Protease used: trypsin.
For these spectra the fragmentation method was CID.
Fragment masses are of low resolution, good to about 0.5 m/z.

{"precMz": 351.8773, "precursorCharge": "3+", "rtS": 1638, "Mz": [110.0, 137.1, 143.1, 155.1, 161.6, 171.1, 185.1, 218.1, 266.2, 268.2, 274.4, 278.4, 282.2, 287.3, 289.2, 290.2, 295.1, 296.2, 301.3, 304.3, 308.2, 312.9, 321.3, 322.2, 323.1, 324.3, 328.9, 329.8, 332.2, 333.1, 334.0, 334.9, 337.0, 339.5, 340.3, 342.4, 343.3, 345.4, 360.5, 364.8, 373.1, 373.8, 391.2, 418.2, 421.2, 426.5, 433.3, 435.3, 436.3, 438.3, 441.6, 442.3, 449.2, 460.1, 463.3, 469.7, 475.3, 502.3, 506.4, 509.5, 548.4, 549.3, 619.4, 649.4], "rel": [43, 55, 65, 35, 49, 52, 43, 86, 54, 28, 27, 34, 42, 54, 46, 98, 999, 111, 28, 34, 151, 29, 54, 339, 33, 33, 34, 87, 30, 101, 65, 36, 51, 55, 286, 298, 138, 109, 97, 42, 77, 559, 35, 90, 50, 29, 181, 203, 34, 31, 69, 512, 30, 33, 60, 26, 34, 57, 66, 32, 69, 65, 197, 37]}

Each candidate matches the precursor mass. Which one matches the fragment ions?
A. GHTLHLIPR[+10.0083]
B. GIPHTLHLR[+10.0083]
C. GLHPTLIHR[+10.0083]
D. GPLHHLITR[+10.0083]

It's C: GLHPTLIHR[+10.0083].

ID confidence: 0.99
Peak labels:
295.1	y7³⁺
373.8	y6²⁺
442.3	y7²⁺
322.2	y2
435.3	y3
619.4	b6
433.3	y7-H2O²⁺
308.2	b3
333.1	y8³⁺
290.2	b3-H2O
418.2	y3-NH3
218.1	y3²⁺
548.4	y4
506.4	b5
171.1	b2
185.1	y1
110.0	imm(H)
649.4	y5
436.3	y3 isotope